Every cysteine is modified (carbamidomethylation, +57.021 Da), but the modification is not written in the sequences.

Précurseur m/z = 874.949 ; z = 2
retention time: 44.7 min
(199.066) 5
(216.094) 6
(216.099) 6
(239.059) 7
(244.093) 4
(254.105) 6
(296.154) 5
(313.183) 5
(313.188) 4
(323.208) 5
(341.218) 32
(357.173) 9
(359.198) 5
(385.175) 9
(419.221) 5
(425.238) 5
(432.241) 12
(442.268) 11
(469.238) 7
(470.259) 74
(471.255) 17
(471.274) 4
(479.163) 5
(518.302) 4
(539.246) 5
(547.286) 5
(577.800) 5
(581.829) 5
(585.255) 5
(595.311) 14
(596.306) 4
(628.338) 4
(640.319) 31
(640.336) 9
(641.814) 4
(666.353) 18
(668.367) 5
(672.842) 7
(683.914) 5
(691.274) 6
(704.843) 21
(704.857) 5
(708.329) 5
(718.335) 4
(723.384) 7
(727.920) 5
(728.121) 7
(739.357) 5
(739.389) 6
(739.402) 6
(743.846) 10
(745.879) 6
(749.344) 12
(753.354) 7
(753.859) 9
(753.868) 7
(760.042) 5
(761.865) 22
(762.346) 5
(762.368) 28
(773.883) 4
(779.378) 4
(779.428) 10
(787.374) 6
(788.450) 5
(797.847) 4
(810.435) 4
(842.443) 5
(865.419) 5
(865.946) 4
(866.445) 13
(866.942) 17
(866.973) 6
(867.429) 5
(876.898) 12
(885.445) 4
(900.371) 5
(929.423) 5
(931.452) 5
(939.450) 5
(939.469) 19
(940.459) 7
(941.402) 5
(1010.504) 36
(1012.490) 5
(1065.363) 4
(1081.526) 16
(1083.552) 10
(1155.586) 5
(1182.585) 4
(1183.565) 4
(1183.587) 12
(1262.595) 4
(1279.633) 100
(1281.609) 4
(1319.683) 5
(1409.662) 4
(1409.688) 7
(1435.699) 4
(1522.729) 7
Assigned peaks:
- int. NE-CO, 216.099
- int. NE, 244.093
- b_3-H2O, 323.208
- b_3, 341.218
- y_4, 432.241
- a_4, 442.268
- b_4, 470.259
- y_5, 595.311
- y_12²⁺, 640.319
- y_6, 666.353
- b_6, 668.367
- y_13²⁺, 704.843
- b_7, 739.402
- y_14-NH3²⁺, 753.354
- y_14-NH3²⁺ 13C, 753.859
- y_14²⁺, 761.865
- y_14²⁺ 13C, 762.368
- y_7, 779.428
- b_8, 810.435
- parent-H2O²⁺, 865.946
- parent-NH3²⁺, 866.445
- parent-NH3²⁺ 13C, 866.942
- y_8, 939.469
- y_9, 1010.504
- y_10, 1081.526
- b_10, 1083.552
- y_11, 1182.585
- y_12-NH3, 1262.595
- y_12, 1279.633
- y_14, 1522.729
Assignment: IINEPTAACLAYGIDK
Reliability: high, 99%
Modified residues: only the fixed ones; Elemental formula: C77H125N19O25S; Calculated monoisotopic mass: 1747.8815 Da; Matched intensity: 57%; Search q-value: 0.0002; Species: Candidatus Lokiarchaeum; Residues the ladder does not order: G13-K16

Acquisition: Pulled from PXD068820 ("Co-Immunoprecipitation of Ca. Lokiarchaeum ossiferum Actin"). Taxon: Candidatus Lokiarchaeum ossiferum. Experimental condition: material: formaldehyde-crosslinked cell lysate; treatment: anti-Lokiactin antibody pull-down; extract: immunoprecipitation, on-bead digest. The digesting enzyme was trypsin. The instrument used was timsTOF HT.